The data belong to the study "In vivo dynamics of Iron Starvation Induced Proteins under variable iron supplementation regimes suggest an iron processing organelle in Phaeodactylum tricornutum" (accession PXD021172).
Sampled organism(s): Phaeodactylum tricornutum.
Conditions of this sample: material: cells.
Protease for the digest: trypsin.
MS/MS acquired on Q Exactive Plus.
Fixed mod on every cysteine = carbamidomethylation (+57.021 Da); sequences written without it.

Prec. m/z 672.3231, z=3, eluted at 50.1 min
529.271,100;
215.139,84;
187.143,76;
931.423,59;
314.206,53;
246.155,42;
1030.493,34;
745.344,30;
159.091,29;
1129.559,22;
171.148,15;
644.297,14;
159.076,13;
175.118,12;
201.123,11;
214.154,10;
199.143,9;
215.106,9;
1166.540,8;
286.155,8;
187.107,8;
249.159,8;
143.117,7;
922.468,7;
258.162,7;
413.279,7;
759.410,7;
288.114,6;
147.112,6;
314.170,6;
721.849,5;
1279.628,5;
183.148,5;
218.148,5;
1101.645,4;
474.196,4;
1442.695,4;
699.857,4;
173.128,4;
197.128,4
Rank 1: TGEWVYLDEYGNRVDKA
Certainty: high, 90%
Competing matches: -
Modified residues: none
Elemental formula: C90H131N23O30
Theoretical neutral mass: 2013.9432 Da
Explained intensity: 14%
Cleavages seen: 9 of 16
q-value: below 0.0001
Protein's organism: Phaeodactylum tricornutum
Residues whose order the peaks leave open: T1-G2, D8-E9, G11-D15, K16-A17
Matched peaks: 159.076 -> b2; 159.091 -> imm(W); 201.123 -> y2-NH3; 218.148 -> y2; 288.114 -> b3; 474.196 -> b4; 721.849 -> y12++; 759.410 -> y7; 922.468 -> y8; 1166.540 -> y10; 1279.628 -> y11; 1442.695 -> y12
Further peaks fit a co-eluting peptide: TIVVWTDPADAR, charge 2, m/z 672.35; its peaks: 175.118 -> y1; 215.139 -> b2; 246.155 -> y2; 314.206 -> b3; 529.271 -> y5; 644.297 -> y6; 745.344 -> y7; 931.423 -> y8; 1030.493 -> y9; 1129.559 -> y10